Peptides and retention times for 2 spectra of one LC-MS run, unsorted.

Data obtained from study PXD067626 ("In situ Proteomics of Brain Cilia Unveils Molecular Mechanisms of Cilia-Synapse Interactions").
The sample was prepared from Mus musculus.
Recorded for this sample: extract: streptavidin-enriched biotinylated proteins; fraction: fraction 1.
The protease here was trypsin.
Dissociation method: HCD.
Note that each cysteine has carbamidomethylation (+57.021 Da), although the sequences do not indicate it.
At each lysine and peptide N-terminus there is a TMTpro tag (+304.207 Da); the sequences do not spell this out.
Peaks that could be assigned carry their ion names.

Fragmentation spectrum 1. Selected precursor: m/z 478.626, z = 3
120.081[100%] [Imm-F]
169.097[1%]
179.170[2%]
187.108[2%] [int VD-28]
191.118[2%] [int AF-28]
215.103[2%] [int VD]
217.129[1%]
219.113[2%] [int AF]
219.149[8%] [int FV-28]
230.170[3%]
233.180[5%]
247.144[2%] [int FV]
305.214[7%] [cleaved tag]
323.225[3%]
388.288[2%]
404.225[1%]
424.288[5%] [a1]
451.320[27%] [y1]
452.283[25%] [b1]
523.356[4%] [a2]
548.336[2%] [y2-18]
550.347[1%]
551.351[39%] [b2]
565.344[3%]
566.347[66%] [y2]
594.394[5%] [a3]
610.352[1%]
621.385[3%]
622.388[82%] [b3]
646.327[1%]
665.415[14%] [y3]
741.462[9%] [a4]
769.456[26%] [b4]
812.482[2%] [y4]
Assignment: FVAFVDK
Probability: 99%
Eluted at 53.0 min

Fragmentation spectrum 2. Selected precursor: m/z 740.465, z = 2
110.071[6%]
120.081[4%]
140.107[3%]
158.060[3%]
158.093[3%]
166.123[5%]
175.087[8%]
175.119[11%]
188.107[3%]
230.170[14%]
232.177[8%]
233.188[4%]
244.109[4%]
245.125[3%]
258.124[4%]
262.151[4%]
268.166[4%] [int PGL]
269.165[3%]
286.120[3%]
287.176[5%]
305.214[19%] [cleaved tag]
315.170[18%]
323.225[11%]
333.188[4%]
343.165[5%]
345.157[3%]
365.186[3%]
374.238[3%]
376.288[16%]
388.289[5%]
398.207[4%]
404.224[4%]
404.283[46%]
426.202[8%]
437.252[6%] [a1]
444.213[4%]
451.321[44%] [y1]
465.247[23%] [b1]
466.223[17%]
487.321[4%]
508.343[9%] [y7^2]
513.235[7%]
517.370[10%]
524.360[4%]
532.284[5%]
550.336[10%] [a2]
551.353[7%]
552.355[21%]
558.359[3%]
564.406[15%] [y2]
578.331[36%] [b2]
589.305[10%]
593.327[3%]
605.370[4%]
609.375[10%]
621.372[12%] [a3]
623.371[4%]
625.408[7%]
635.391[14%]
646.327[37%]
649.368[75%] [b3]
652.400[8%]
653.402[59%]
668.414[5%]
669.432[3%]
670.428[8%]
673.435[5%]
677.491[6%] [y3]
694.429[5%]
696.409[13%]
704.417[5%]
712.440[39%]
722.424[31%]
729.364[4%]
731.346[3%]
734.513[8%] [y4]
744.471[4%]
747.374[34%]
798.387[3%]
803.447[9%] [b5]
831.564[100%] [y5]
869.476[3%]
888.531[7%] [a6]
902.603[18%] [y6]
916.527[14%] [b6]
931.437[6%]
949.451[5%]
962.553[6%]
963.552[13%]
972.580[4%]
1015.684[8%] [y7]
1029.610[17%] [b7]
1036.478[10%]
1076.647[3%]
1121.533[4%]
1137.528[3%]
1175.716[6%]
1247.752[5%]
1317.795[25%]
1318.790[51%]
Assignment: CLAPGLIK
Probability: 99%
Eluted at 44.9 min